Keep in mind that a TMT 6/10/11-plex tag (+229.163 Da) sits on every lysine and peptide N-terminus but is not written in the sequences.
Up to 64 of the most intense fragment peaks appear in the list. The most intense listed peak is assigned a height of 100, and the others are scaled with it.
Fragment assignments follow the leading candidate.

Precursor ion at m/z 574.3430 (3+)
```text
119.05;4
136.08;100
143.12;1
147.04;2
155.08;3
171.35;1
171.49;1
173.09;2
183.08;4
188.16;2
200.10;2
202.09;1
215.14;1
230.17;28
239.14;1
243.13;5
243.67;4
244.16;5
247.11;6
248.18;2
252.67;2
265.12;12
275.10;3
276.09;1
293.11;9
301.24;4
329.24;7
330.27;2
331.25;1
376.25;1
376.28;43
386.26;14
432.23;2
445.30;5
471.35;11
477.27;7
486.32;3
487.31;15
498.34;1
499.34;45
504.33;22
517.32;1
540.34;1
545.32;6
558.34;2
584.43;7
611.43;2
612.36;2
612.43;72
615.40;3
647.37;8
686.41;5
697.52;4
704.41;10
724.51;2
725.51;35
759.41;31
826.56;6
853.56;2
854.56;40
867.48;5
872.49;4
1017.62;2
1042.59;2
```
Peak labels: 376.28 -> y1; 504.33 -> y2; 252.67 -> y2(2+); 704.41 -> y4; 867.48 -> y5; 329.24 -> b1; 386.26 -> b2; 499.34 -> b3; 612.43 -> b4; 725.51 -> b5; 854.56 -> b6; 1017.62 -> b7; 486.32 -> y2-18; 487.31 -> y2-17; 244.16 -> y2-17(2+); 558.34 -> y3-17; 686.41 -> y4-18; 301.24 -> a1; 471.35 -> a3; 584.43 -> a4; 697.52 -> a5; 826.56 -> a6; 200.10 -> int AQ; 215.14 -> int LE-28; 243.13 -> int LE; 265.12 -> int EY-28; 275.10 -> int EY-18; 293.11 -> int EY; 136.08 -> immonium Y; 230.17 -> whole tag
Likeliest peptide: VGLLLEYEAQK 90%
Monoisotopic mass: 1720.0177 Da; Error: -6.1 ppm; Intensity explained: 81%; Organism: Homo sapiens

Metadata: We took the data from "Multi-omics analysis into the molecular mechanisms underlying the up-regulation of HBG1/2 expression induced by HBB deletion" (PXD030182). Sample from Homo sapiens. The sample: strain: HUDEP2; material: cells; mixed conditions: wild type and HBB knockout. Proteins were proteolysed with trypsin. Measured on LTQ Orbitrap (HCD).